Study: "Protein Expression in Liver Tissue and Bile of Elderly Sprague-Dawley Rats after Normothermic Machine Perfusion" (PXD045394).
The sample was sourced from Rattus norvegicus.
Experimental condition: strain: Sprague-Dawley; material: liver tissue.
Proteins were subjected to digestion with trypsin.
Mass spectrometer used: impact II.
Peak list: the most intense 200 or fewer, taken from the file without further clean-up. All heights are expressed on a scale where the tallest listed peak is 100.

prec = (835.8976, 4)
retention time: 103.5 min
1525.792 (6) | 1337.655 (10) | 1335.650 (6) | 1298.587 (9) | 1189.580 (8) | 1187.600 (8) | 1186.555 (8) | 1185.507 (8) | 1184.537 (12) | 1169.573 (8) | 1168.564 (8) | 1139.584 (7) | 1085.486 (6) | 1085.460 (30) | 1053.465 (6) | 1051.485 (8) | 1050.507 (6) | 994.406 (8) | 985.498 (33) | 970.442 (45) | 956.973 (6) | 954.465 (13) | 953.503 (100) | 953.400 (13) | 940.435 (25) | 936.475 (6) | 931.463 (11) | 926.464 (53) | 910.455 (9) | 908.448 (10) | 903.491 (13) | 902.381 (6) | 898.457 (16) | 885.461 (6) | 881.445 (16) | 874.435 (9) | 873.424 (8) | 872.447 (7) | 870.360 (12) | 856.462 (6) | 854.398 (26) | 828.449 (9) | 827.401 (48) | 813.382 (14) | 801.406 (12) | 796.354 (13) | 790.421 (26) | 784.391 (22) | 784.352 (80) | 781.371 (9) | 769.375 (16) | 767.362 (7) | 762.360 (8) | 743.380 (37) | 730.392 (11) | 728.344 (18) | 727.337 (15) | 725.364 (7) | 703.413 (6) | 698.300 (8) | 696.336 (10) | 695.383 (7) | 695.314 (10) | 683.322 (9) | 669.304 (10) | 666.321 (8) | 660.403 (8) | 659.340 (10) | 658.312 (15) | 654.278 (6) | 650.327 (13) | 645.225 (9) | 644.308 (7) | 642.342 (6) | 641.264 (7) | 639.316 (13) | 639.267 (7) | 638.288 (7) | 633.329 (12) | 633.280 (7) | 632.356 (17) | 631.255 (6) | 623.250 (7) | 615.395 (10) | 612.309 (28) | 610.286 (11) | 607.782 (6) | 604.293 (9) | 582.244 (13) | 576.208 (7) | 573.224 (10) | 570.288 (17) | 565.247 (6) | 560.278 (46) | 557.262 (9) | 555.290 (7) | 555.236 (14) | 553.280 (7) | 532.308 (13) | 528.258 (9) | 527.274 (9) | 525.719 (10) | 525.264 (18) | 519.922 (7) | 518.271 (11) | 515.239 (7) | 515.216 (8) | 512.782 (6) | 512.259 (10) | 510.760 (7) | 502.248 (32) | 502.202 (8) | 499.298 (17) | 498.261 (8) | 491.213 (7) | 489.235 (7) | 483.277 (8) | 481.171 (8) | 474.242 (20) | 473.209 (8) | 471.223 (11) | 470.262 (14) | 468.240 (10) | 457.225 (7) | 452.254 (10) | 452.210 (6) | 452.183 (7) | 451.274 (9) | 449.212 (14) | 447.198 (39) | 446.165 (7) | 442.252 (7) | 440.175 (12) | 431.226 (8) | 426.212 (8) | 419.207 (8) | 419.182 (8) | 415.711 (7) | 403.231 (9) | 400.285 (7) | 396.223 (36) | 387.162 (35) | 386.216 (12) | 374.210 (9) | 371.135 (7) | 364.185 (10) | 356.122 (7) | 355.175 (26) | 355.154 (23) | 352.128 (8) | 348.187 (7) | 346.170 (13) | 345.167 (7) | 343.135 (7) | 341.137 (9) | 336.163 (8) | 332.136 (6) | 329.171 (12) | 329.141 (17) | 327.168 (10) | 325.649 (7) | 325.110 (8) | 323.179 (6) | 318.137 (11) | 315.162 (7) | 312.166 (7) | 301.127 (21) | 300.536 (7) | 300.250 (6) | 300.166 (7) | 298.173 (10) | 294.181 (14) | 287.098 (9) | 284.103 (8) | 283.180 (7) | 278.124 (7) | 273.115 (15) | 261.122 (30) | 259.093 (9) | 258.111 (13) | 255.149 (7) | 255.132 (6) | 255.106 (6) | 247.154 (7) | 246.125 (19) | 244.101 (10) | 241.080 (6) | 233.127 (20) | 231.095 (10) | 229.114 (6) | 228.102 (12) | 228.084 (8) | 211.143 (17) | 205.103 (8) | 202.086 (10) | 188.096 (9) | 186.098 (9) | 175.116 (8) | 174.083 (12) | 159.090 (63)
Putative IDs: {"LGWGIENGVPYWLVANSWNVDWGDNGFFK": 0.90}
Modified residues: none
Elemental formula: C160H214N38O42
Calculated mass: 3339.5778 Da
Matched intensity: 23%
Source protein: Cathepsin B (Ctsb, P00787)
Location: 283-311
Organism: Rattus norvegicus
Measured neutral mass: 3339.561 Da
Peak assignments: Imm-W at 159.090; internal-GDN at 287.098; y2 at 294.181; internal-GWG at 301.127; internal-NVD at 329.141; y6-H2O^2+ at 355.175; internal-PYW at 447.198; y4 at 498.261; internal-NSWN at 502.202; y5 at 612.309; y6 at 727.337; internal-PYWLVA at 730.392; y7 at 784.352; b8 at 827.401; y15-NH3^2+ at 870.360; b9-H2O at 908.448; b9 at 926.464; y8-NH3 at 953.400; y8 at 970.442; y9 at 1085.460; b11-H2O at 1168.564; b11-H2O M+1 at 1169.573; y10 at 1184.537; y11 at 1298.587